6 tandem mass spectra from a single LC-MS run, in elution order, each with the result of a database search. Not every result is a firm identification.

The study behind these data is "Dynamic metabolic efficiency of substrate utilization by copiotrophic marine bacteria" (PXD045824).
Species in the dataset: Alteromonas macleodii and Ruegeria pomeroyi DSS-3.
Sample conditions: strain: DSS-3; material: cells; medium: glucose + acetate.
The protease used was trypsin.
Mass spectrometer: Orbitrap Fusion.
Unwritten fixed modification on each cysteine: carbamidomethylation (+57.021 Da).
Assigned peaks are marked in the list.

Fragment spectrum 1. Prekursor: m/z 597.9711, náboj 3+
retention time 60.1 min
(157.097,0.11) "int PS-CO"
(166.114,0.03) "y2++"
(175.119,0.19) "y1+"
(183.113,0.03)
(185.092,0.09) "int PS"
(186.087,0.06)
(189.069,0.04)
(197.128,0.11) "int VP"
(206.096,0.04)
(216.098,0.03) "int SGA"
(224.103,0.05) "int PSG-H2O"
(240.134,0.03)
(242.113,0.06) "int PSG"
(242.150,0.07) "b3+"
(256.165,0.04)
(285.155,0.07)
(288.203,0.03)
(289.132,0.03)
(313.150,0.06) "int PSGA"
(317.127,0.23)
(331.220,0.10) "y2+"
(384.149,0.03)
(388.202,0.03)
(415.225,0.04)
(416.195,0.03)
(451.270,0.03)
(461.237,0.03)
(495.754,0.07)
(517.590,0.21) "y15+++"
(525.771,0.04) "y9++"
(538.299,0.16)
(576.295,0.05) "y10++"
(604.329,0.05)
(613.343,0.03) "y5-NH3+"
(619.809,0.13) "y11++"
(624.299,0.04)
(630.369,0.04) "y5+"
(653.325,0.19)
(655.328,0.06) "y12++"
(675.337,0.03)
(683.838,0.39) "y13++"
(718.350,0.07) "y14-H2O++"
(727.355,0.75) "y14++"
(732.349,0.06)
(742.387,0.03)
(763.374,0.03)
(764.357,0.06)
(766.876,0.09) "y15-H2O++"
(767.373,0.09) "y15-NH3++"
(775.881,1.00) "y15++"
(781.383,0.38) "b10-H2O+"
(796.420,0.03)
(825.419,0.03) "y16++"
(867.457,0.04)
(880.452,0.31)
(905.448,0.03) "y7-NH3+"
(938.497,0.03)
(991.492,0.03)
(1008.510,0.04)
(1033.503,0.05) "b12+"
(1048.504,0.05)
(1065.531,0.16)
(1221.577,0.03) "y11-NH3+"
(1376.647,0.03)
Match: AAVPSGASTGAYEAVERR
Confidence: high
Calculated mass: 1790.8911 Da | Mass error: +0.2 ppm | Cleavages seen: 12 of 17 | Taxon: Ruegeria pomeroyi

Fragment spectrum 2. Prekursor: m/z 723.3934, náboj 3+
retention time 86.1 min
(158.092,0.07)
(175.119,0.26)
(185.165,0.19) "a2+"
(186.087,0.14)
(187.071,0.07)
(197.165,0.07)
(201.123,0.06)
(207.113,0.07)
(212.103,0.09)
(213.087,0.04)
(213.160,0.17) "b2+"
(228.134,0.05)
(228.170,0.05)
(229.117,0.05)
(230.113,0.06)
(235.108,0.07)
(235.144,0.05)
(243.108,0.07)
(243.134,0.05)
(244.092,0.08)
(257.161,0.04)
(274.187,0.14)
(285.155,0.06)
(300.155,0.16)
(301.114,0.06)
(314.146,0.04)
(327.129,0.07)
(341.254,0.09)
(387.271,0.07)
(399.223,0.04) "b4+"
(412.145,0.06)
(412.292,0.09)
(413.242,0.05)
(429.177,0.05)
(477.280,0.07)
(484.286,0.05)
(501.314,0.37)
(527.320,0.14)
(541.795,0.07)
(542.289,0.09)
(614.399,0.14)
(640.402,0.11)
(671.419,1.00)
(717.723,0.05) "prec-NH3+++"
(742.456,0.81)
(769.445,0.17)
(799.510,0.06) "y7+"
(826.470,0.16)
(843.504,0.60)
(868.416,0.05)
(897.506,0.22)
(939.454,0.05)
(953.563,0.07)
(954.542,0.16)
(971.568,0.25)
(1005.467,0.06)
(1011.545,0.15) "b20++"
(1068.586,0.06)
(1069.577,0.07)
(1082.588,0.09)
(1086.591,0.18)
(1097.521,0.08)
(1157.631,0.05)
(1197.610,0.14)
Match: VLADLEGANADQTAGINIVRK
Confidence: low

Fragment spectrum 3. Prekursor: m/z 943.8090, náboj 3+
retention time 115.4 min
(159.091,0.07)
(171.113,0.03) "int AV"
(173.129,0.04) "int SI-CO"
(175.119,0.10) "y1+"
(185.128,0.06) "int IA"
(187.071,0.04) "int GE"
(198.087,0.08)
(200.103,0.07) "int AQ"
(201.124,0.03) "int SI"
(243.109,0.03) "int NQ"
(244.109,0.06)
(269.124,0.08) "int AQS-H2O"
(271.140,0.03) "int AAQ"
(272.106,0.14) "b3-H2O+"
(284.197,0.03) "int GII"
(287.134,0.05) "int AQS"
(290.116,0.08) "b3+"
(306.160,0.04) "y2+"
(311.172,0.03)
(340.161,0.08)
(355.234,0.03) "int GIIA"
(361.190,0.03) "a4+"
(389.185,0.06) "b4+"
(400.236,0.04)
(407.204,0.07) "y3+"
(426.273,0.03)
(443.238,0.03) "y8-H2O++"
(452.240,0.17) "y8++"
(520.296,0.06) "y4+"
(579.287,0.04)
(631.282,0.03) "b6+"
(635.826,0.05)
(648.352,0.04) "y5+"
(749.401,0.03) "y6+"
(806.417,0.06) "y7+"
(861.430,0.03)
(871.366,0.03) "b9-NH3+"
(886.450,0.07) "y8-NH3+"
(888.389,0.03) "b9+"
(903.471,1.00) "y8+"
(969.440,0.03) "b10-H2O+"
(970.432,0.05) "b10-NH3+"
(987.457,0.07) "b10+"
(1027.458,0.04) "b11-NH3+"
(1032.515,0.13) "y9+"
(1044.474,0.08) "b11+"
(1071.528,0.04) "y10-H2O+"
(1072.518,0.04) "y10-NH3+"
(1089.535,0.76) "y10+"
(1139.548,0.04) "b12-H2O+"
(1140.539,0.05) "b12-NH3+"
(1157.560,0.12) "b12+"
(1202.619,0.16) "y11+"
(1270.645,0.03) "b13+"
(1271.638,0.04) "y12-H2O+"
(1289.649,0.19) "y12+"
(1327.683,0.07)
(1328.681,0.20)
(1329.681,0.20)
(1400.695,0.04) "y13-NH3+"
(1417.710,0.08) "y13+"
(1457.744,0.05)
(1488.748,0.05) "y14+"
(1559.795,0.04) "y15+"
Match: GTMVNQGEAVGIIAAQSIGEPGTQLTMR
Confidence: high
Calculated mass: 2828.4161 Da | Mass error: -3.8 ppm | Cleavages seen: 22 of 27 | Taxon: Ruegeria pomeroyi

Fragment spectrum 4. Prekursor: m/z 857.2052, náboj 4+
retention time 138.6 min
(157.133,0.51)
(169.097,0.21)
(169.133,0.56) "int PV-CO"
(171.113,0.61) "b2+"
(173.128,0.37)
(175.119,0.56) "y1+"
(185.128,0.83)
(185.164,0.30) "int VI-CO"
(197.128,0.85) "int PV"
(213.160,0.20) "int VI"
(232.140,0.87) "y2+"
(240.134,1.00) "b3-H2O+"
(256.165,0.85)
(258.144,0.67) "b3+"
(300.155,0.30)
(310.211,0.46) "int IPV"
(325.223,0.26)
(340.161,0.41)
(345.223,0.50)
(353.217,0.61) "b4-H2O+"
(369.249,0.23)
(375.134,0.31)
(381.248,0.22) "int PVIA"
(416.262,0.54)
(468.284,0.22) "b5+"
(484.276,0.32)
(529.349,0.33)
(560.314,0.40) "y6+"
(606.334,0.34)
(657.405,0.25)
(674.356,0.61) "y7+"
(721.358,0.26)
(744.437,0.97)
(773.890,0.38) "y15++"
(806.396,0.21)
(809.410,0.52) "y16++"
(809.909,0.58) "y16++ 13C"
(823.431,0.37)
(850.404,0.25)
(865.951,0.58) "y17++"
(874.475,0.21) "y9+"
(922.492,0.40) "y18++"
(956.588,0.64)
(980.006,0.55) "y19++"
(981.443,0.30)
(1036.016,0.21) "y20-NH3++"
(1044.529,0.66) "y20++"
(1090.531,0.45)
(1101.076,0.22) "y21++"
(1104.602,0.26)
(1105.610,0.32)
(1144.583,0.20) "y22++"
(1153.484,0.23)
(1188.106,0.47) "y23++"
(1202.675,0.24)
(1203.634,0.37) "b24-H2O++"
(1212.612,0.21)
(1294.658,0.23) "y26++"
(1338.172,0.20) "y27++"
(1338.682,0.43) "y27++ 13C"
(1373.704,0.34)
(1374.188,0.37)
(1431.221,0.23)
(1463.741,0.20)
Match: AVSIPVIASGGVSSLEDLIALRDCGASLNGAISGR
Confidence: high
Calculated mass: 3424.7984 Da | Mass error: -2.0 ppm | Cleavages seen: 19 of 34 | Taxon: Ruegeria pomeroyi
Probable co-eluting peptide: ALAIDPQNPALMENMVLSQLALGR/3 at m/z 855.79, with b2+ 185.128, b3+ 256.165, y3+ 345.223, b4+ 369.249, y4+ 416.262, b5+ 484.276, y5+ 529.349, y6+ 657.405, y7+ 744.437, b8+ 823.431, y9+ 956.588, b11+ 1104.602

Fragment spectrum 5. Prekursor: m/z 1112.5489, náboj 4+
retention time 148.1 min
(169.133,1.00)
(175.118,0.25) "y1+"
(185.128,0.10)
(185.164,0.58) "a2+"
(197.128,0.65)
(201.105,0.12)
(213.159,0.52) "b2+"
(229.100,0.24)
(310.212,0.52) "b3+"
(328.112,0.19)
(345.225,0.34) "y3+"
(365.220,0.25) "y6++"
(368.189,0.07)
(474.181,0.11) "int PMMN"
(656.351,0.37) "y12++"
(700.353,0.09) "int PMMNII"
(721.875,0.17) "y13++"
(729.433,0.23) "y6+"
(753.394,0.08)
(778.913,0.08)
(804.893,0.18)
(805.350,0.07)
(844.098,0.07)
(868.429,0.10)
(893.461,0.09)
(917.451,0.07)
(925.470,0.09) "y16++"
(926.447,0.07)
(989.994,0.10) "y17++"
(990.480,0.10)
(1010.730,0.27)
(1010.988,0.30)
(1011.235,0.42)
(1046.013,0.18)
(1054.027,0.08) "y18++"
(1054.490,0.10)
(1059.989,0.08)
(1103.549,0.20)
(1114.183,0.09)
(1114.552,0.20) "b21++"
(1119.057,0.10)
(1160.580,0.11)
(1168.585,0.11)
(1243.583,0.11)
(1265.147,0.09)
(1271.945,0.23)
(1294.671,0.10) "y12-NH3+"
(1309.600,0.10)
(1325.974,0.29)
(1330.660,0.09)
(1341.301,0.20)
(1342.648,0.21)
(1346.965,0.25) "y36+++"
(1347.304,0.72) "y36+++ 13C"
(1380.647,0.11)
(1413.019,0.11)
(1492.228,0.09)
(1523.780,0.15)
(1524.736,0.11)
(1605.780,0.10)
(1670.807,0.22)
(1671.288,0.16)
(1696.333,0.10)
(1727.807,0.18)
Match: VLPVPMMNIINGGEHADNPIDIQEFM[+15.9949]IMPVAAEDIRDAVR
Confidence: medium
Other possibilities: VLPVPMM[+15.9949]NIINGGEHADNPIDIQEFMIMPVAAEDIRDAVR (very low); VLPVPM[+15.9949]MNIINGGEHADNPIDIQEFMIMPVAAEDIRDAVR (very low)
Positional isomers that this scan does not fully resolve.
Taxon: Ruegeria pomeroyi

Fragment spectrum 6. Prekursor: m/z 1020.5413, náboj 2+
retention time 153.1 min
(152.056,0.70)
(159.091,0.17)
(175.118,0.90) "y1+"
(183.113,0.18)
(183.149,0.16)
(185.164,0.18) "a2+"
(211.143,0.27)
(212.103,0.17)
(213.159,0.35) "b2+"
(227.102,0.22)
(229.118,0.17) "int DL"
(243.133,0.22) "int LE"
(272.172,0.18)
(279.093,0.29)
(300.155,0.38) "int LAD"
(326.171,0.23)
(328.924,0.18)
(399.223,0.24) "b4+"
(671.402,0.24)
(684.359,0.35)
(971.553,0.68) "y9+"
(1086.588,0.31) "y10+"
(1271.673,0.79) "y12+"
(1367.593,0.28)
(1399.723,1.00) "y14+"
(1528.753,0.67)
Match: VLADLEGANADQTAGINIVR
Confidence: fairly high
Calculated mass: 2039.0647 Da | Mass error: +1.6 ppm | Cleavages seen: 7 of 19 | Taxon: Ruegeria pomeroyi